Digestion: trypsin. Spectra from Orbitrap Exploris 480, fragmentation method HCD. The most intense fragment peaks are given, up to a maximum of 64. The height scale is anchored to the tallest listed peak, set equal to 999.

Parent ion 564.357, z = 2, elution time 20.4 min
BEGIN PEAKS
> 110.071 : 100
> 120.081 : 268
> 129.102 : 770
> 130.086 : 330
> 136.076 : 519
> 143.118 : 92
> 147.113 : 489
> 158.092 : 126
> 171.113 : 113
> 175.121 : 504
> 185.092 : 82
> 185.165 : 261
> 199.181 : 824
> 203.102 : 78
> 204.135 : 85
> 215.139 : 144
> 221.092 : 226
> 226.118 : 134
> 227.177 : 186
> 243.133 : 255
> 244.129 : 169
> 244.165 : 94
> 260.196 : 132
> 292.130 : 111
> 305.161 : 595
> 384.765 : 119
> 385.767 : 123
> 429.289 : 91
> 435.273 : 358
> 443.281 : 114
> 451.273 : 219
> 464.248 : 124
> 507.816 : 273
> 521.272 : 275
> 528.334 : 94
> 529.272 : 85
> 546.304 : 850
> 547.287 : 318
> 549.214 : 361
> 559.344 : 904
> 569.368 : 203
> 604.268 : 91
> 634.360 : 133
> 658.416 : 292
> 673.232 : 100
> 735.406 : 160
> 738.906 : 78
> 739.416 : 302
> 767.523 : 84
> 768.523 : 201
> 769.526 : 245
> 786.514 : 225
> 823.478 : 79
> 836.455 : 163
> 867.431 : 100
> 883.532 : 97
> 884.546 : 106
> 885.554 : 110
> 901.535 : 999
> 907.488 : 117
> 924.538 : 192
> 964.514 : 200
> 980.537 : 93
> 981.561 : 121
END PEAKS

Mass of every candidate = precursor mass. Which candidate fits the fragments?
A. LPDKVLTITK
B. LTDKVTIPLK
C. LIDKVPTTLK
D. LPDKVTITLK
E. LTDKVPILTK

LIDKVPTTLK (C).

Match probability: 0.99
Fragment ions: y1-H2O = 129.102, y1-NH3 = 130.086, y1 = 147.113, a2 = 199.181, b2 = 227.177, y2 = 260.196, y8++ = 451.273, y9++ = 507.816, y5 = 559.344, b5 = 569.368, y6 = 658.416, y7 = 786.514, y8-H2O = 883.532, y8 = 901.535